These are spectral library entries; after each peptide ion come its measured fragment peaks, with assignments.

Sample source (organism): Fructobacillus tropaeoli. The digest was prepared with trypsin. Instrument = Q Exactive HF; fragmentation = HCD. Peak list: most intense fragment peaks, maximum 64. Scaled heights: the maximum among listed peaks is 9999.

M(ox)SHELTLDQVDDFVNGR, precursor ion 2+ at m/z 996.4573
70.066 <1632>
72.081 <2888> imm(V)
74.061 <902> imm(T)
84.081 <1318>
86.097 <2481> imm(L/I)
102.054 <641> imm(E)
106.378 <648>
110.072 <9999> imm(H)
110.521 <742>
119.129 <870>
120.081 <2193> imm(F)
129.102 <3095>
138.066 <1420>
142.632 <616>
143.367 <621>
158.092 <918> y1-NH3
159.076 <2937>
175.119 <1909> y1
185.092 <834>
207.082 <655> a2
216.098 <1505>
230.113 <3449>
232.140 <4450> y2
239.113 <1514> internal-HE-CO
240.133 <1562>
249.097 <975> internal-HE-H2O
249.122 <1040>
253.094 <760>
260.112 <867>
267.110 <4724> internal-HE
272.114 <1865>
290.126 <1741>
303.741 <5414>
308.135 <2883> b3-CH4SO
336.112 <1052>
346.184 <4062> y3
354.124 <3620> b3-H2O
362.182 <1788> internal-HEL-H2O
372.133 <6415> b3
373.773 <693>
380.192 <1755> internal-HEL
382.136 <1517>
410.158 <696>
437.178 <5888> b4-CH4SO
443.709 <706>
445.252 <867> y4
463.230 <1229>
473.181 <3471> a4
481.245 <686>
483.163 <1307> b4-H2O
501.176 <7529> b4
548.334 <669>
550.261 <2734> b5-CH4SO
586.267 <1168> a5
592.319 <5151> y5
614.258 <3940> b5
649.574 <797>
651.301 <834>
697.295 <1470> b6-H2O
707.348 <1894> y6
709.353 <657>
713.779 <1954>
1815.240 <718>
1896.179 <796>
ID confidence: 0.99

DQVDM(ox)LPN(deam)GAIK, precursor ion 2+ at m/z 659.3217
53.326 <200>
56.050 <488>
63.917 <190>
64.520 <200>
70.066 <301> imm(P)
71.155 <172>
71.617 <190>
72.081 <1102> imm(V)
77.779 <204>
84.045 <213> imm(Q-NH3)
84.081 <545> imm(K-NH3)
86.097 <674> imm(L/I)
88.040 <1329> a1
91.416 <204>
95.985 <218>
101.071 <213> imm(Q)
129.066 <594> internal-GA
129.102 <597> y1-H2O
130.086 <711> y1-NH3
133.061 <5214>
145.062 <268>
147.113 <1261> y1
169.638 <181>
198.939 <204>
200.139 <222>
209.055 <485>
210.040 <222>
216.098 <538> a2
226.082 <1162> b2-H2O
227.066 <1954> b2-NH3
244.070 <172>
244.093 <9999> b2
244.122 <410>
260.196 <611> y2
263.070 <1151> internal-DM(ox)
280.130 <654>
298.140 <361>
303.739 <1284>
312.157 <328>
323.137 <247>
331.235 <484> y3
336.678 <185>
341.146 <667> internal-PN(deam)GA
343.161 <785> b3
362.138 <964> internal-VDM(ox)
376.152 <262> internal-DM(ox)L
388.255 <1715> y4
414.196 <284>
423.151 <437>
426.236 <588>
454.231 <881> internal-PN(deam)GAI
458.188 <303> b4
503.282 <1056> y5
582.323 <620>
599.349 <897>
600.335 <4047> y6
713.424 <298> y7
714.547 <231>
1165.930 <238>
ID confidence: 0.99

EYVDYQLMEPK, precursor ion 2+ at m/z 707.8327
56.050 <256>
60.045 <366>
69.070 <374>
70.066 <738> imm(P)
72.081 <4543> imm(V)
74.061 <318>
84.045 <1023> imm(E-H2O)
84.081 <1214> imm(K-NH3)
86.097 <9999> imm(L/I)
87.056 <371>
101.071 <1681> imm(Q)
102.055 <433> a1
104.053 <396> imm(M)
110.071 <401>
120.081 <791>
129.102 <1323> y1-H2O
130.086 <272> y1-NH3
136.076 <2702> imm(Y)
143.118 <302>
147.113 <674> y1
159.077 <283>
173.128 <770>
175.119 <301>
183.113 <241>
185.165 <234>
186.088 <244>
187.071 <231>
187.108 <229> internal-VD-CO
198.088 <255>
199.180 <478>
201.123 <621>
204.134 <582>
212.620 <1102>
215.103 <554> internal-VD
215.139 <233>
216.097 <268>
226.156 <337> y2-H2O
228.135 <292>
242.149 <646> internal-QL
244.165 <2344> y2
247.108 <1160>
251.102 <406> internal-DY-CO
265.118 <3357> a2
272.172 <475>
275.102 <625> b2-H2O
276.135 <288>
279.100 <235> internal-DY
283.144 <382>
292.129 <323> internal-YQ
293.113 <1193> b2
303.732 <340>
314.183 <264>
315.164 <463>
332.192 <601>
355.198 <920> y3-H2O
373.206 <251> y3
374.171 <431> b3-H2O
407.157 <390> internal-DYQ
431.261 <406>
489.197 <435> b4-H2O
504.250 <306> y4
520.241 <322> internal-DYQL
532.308 <564>
617.340 <285> y5
ID confidence: 0.99